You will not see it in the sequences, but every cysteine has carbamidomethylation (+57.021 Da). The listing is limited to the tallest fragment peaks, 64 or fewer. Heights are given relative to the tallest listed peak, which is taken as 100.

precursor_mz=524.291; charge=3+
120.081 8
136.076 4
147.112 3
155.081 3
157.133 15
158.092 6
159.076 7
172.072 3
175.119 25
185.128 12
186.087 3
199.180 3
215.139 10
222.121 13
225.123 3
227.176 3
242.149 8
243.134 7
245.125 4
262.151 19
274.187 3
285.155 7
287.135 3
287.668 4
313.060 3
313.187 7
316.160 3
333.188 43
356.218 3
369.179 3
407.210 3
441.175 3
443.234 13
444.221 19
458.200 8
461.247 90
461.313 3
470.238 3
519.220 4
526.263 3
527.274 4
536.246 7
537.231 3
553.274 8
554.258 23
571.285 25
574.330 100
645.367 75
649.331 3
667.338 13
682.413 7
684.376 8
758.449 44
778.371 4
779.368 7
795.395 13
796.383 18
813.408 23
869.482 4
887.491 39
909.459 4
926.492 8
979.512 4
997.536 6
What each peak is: 175.119 = y1 +R | 262.151 = y2 +S | 333.188 = y3 +A | 461.247 = y4 +Q | 574.330 = y5 +I | 287.668 = y5^2+ | 645.367 = y6 +A | 758.449 = y7 +L | 887.491 = y8 +E | 159.076 = b2 +TG | 287.135 = b3 +Q | 458.200 = b5 +GN | 571.285 = b6 +L | 813.408 = b8 +LE | 926.492 = b9 +L | 997.536 = b10 +A | 158.092 = y1-NH3 | 245.125 = y2-NH3 | 316.160 = y3-NH3 | 443.234 = y4-H2O | 444.221 = y4-NH3 | 222.121 = y4-H2O^2+ | 869.482 = y8-H2O | 441.175 = b5-NH3 | 553.274 = b6-H2O | 554.258 = b6-NH3 | 667.338 = b7-NH3 | 795.395 = b8-H2O | 796.383 = b8-NH3 | 909.459 = b9-NH3 | 979.512 = b10-H2O | 157.133 = int(LA-CO) | 172.072 = int(GN) | 185.128 = int(LA) | 186.087 = int(GQ) | 199.180 = int(LL-CO) | 215.139 = int(LE-CO) | 225.123 = int(LE-H2O) | 227.176 = int(LL) | 242.149 = int(IQ) | 243.134 = int(LE) | 285.155 = int(GNL) | 313.187 = int(AIQ) | 356.218 = int(LLE)
Best match: TGQGNLLELAIQASR
ID confidence: 99%
Runners-up: -
Chemical formula: C66H115N21O23 | Explained intensity: 90% | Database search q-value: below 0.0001

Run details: Organism of origin: Nematostella vectensis. Protease: trypsin. Data were collected with HCD fragmentation on Q Exactive.